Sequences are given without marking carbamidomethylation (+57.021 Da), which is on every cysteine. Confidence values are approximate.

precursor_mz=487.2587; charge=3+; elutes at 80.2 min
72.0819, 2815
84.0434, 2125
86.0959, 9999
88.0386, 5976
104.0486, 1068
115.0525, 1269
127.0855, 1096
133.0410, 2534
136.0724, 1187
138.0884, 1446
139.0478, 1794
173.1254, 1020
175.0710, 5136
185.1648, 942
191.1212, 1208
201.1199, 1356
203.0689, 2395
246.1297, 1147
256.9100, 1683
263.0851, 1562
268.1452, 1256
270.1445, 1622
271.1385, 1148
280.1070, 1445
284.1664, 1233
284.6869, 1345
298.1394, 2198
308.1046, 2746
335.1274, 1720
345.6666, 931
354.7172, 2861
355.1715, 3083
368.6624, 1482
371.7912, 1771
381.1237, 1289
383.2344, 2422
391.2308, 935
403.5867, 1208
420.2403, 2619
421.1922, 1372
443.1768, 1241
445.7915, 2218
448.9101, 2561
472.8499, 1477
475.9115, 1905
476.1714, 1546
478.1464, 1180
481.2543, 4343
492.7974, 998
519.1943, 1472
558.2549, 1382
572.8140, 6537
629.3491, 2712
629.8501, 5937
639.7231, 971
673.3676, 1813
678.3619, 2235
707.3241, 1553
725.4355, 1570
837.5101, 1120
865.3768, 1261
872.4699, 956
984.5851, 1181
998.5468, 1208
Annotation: 284.1664 y2 +HK, 383.2344 y3 +V, 837.5101 y7, 984.5851 y8 +F, 492.7974 y8²⁺, 572.8140 y9²⁺ +C, 629.3491 y10²⁺ +L, 203.0689 b2 +DS, 865.3768 b7, 298.1394 b3-H2O, 88.0386 a1, 175.0710 a2, 481.2543 precursor-H2O³⁺, 421.1922 int. LCF, 72.0819 imm. V, 84.0434 imm. E-H2O, 86.0959 imm. L/I, 133.0410 imm. C(cam)
Possible sequences:
- DSLCFIEVIVHK 99%
PTMs: only the fixed ones | Chemical formula: C66H106N16O19S | Intensity explained: 43% | Bonds covered: 7 of 11 | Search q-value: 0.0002 | From protein: pyruvate decarboxylase (L484_012030, W9QRW2) | Location: 570-581 | Precursor neutral mass: 1458.754 Da | Stretches of unproven order: D1-S2, I6-E7, V8-I9, H11-K12

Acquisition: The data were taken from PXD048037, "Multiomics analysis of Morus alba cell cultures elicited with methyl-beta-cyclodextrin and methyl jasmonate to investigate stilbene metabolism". Sample origin: Morus alba. Sample details: material: suspension culture cells; extract: total protein, phenol extraction, tryptic digest; time: 48 h. The sample was digested using trypsin. The instrument in this experiment was 6550 iFunnel Q-TOF LC/MS; ions were fragmented by CID.